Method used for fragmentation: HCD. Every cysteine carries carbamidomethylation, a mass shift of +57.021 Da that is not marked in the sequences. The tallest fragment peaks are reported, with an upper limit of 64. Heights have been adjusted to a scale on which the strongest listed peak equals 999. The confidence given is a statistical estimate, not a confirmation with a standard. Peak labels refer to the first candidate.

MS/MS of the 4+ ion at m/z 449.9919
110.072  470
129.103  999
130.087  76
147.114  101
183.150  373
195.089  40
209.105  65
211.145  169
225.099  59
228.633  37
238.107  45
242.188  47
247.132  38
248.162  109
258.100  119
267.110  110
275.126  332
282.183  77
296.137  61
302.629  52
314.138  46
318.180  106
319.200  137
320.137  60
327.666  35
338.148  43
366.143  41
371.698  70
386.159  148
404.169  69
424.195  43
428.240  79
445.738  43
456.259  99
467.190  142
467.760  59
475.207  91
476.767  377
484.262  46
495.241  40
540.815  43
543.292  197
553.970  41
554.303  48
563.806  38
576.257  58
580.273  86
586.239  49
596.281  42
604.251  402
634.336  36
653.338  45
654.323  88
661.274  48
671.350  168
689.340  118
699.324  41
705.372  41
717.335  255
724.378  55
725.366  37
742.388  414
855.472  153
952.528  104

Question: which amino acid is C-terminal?
Lysine, written K.

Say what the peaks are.
mz,ion
110.07,imm(H)
129.10,y1-H2O
130.09,y1-NH3
147.11,y1
183.15,int. PL-CO
209.11,int. HA
211.15,int. PL
225.10,int. SH
228.63,y4++
238.11,b4++
242.19,int. IK
247.13,a2
248.16,y2
267.11,int. HE
275.13,b2
282.18,int. PLA
296.14,int. SHA
302.63,b5++
318.18,y9+++
319.20,y3
320.14,int. HEA-H2O
327.67,y6-NH3++
338.15,int. HEA
371.70,y7++
386.16,b3-H2O
404.17,b3
424.20,int. AQSH
428.24,y8++
445.74,p-NH3++++
456.26,y4
467.19,int. HEAE
467.76,y9-H2O++
475.21,b4
476.77,y9++
540.82,y10++
543.29,y5
553.97,y15+++
554.30,y15+++ 13C
563.81,b10++
576.26,a5
586.24,b5-H2O
604.25,b5
634.34,int. PLAQSH
653.34,y6-H2O
654.32,y6-NH3
671.35,y6
689.34,a6
699.32,b6-H2O
717.34,b6
724.38,y7-H2O
725.37,y7-NH3
742.39,y7
855.47,y8
952.53,y9

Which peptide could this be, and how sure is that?
HHEAEIKPLAQSHATK (0.99)

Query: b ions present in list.
b2, b3, b4, b5, b6 and b10.

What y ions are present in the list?
y1, y2, y3, y4, y5, y6, y7, y8, y9, y10 and y15.

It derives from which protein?
Myoglobin (MB, P02144), residues 82 to 97.